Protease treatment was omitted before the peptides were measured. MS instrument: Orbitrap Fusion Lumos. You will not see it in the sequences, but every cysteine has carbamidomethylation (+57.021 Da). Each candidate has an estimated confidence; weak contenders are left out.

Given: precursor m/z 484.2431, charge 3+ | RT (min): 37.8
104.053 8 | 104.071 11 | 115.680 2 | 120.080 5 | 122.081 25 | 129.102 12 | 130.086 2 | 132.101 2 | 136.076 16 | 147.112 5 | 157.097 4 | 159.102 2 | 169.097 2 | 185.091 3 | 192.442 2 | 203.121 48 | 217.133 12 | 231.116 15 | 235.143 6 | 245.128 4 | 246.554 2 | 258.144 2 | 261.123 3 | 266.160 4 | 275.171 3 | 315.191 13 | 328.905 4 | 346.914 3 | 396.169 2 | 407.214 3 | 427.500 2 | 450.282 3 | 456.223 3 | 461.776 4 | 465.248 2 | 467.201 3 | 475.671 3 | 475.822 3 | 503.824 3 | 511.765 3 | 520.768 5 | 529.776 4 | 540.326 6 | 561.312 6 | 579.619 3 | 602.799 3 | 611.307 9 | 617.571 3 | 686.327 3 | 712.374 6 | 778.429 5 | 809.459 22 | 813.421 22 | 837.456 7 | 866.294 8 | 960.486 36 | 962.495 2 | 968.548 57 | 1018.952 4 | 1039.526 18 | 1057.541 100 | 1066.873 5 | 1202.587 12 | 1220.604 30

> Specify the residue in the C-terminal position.
K = lysine.

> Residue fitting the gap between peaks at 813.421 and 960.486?
Between the peaks lies a gap of 147.065, matching phenylalanine (F), for which the residue mass is 147.068.

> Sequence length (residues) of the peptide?
12 residues long.

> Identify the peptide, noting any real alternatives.
MVYPFTGDHKQK, 0.99

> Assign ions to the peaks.
y(1) = 147.112, y(2) = 275.171, y(4) = 540.326, y(6) = 712.374, y(7) = 813.421, y(7)(2+) = 407.214, y(8) = 960.486, y(9) = 1057.541, y(10) = 1220.604, b(2) = 231.116, y(1)-H2O = 129.102, y(1)-NH3 = 130.086, y(2)-NH3 = 258.144, y(9)-H2O = 1039.526, y(10)-H2O = 1202.587, a(2) = 203.121, internal PF-CO = 217.133, internal PF = 245.128, internal YP = 261.123, internal HK = 266.160, imm M = 104.053, imm F = 120.080, imm Y = 136.076

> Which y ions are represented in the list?
y1, y2, y4, y6, y7, y8, y9 and y10.